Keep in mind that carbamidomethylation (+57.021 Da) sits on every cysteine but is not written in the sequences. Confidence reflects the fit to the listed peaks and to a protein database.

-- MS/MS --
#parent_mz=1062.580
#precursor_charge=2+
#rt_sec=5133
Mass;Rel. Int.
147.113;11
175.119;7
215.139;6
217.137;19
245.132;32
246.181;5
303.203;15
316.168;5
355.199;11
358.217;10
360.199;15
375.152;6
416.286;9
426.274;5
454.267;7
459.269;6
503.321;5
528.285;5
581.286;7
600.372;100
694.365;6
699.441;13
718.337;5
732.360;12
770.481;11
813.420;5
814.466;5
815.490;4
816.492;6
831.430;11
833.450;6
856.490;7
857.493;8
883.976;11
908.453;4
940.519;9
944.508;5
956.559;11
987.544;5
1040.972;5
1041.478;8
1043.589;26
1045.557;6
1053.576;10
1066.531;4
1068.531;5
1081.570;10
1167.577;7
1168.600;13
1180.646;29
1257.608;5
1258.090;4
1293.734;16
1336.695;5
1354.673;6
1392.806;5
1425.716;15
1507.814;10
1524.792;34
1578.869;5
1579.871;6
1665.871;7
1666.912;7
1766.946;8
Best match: MLITSADVLHSWAVPSLGVK
Reliability: 99%
Close rivals: none
Matched intensity: 78% | Species: Ectocarpus siliculosus | Neutral mass: 2123.145 Da | Residues the ladder does not order: M1-L2
Identified fragments: 147.11 [y1] | 215.14 [internal-IT] | 217.14 [a2] | 245.13 [b2] | 246.18 [y2] | 303.20 [y3] | 355.20 [internal-AVPS] | 358.22 [b3] | 375.15 [internal-TSAD] | 416.29 [y4] | 454.27 [internal-PSLGV] | 459.27 [b4] | 503.32 [y5] | 528.29 [b5-H2O] | 600.37 [y6] | 699.44 [y7] | 732.36 [b7] | 770.48 [y8] | 813.42 [b8-H2O] | 831.43 [b8] | 833.45 [y16(2+)] | 883.98 [y17(2+)] | 940.52 [y18(2+)] | 944.51 [b9] | 956.56 [y9] | 1043.59 [y10] | 1053.58 [p-H2O(2+)] | 1081.57 [b10] | 1168.60 [b11] | 1180.65 [y11] | 1293.73 [y12] | 1354.67 [b12] | 1392.81 [y13] | 1425.72 [b13] | 1507.81 [y14] | 1524.79 [b14] | 1578.87 [y15] | 1579.87 [y15 13C] | 1766.95 [y17]

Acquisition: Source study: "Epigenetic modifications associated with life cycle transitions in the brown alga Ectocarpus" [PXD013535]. Source species: Ectocarpus siliculosus. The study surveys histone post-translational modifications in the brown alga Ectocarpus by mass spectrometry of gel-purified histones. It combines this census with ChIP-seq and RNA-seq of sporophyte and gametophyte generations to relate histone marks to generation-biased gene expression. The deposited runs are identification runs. Digestion: trypsin. Run on Q Exactive HF-X, fragmented with HCD.